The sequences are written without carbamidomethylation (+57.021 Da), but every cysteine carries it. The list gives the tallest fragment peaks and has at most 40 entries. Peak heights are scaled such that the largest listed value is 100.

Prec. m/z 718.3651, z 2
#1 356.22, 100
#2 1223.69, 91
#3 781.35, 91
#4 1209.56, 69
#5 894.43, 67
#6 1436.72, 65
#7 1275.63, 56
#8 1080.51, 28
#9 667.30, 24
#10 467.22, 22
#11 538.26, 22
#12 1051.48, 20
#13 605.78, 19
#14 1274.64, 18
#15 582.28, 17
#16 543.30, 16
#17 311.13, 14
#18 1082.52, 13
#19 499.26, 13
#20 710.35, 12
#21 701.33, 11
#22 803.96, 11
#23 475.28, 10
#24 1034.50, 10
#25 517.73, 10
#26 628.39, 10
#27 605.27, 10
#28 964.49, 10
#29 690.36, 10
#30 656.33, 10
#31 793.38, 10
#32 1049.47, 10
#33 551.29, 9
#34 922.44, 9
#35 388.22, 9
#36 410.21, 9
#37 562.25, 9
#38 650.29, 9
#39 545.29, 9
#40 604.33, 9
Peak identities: no assignments
Proposed sequence: unidentified
Precursor neutral mass: 1434.716 Da

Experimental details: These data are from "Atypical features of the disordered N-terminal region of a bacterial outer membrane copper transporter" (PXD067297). The sample comes from Caulobacter vibrioides NA1000. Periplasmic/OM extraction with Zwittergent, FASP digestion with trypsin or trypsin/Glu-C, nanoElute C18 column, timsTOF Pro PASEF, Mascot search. Recorded for this sample: strain: NA1000; medium: PYE. Digestion enzyme: trypsin. The experiment used timsTOF Pro as its mass spectrometer.